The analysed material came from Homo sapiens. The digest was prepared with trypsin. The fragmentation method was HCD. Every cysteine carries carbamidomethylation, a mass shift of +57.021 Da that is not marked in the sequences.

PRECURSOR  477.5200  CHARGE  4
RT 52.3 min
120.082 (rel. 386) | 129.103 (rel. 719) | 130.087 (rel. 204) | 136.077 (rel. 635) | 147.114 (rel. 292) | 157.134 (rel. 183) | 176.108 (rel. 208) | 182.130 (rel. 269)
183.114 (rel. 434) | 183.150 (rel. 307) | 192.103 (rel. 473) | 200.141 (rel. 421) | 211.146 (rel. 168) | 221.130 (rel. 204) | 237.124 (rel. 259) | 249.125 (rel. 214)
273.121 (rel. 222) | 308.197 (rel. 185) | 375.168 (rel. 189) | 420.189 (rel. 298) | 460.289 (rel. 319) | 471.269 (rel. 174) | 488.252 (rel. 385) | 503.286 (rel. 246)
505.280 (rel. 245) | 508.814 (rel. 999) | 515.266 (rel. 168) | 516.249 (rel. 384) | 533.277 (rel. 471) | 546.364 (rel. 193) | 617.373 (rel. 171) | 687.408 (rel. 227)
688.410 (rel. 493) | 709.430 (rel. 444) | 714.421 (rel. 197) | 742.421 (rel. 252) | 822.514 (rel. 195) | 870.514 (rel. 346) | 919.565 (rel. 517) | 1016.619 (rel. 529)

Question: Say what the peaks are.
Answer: y1 at 147.114, y5 at 546.364, y6 at 709.430, y7 at 822.514, y8 at 919.565, y8++ at 460.289, y9 at 1016.619, y9++ at 508.814, b2 at 249.125, b4 at 420.189, b5 at 533.277, y1-H2O at 129.103, y1-NH3 at 130.087, b5-H2O at 515.266, b5-NH3 at 516.249, a2 at 221.130, a5 at 505.280, internal PL-CO at 183.150, internal PL at 211.146, internal TGN at 273.121, internal PPL at 308.197, immonium F at 120.082, immonium Y at 136.077

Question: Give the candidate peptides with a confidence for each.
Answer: FTGNIMQVPPLYSALKK [99%]

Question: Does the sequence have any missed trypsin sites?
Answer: Cleavage did not occur after K16; the total is 1.